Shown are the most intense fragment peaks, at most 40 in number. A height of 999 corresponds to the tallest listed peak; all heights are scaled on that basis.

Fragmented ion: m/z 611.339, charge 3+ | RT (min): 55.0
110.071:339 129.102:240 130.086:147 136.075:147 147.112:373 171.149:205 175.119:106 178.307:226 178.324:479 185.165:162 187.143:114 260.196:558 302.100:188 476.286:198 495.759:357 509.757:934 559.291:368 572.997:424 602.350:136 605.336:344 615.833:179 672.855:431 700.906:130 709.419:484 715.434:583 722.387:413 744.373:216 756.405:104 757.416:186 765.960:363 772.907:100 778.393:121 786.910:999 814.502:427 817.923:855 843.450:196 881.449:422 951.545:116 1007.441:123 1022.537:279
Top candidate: N(+0.98)GELNRPVHVINVEIK (95%)
Modifications: deamidation on N1
Calculated mass: 1830.9952 Da
Explained intensity: 70%
Backbone bonds with an ion: 11 of 15
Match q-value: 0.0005
Observed mass: 1830.995 Da
Order not shown by the fragments: G2-E3, N5-V8
Explained peaks: 110.071 [immonium H]; 129.102 [y1-H2O]; 130.086 [y1-NH3]; 147.112 [y1]; 260.196 [y2]; 302.100 [b3]; 476.286 [y8²⁺]; 509.757 [b9²⁺]; 559.291 [b10²⁺]; 572.997 [y15³⁺]; 602.350 [y5]; 605.336 [parent-H2O³⁺]; 615.833 [b11²⁺]; 672.855 [b12²⁺]; 700.906 [y12-NH3²⁺]; 709.419 [y12²⁺]; 715.434 [y6]; 722.387 [b13²⁺]; 765.960 [y13²⁺]; 778.393 [b14-NH3²⁺]; 786.910 [b14²⁺]; 814.502 [y7]; 843.450 [b15²⁺]; 881.449 [b8]

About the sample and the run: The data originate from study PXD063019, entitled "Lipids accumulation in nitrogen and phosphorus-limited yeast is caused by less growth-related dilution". Organisms in this study: Yarrowia lipolytica and Rhodotorula toruloides. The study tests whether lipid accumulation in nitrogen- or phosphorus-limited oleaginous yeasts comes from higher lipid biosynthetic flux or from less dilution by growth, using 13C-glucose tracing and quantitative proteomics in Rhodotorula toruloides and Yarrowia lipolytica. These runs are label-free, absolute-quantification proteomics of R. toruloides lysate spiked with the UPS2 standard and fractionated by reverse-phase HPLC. Sample details: strain: IFO0880; material: cells; method: label-free data-dependent acquisition, Orbitrap Fusion Lumos. Digestion was done with trypsin. The spectra were recorded with HCD fragmentation.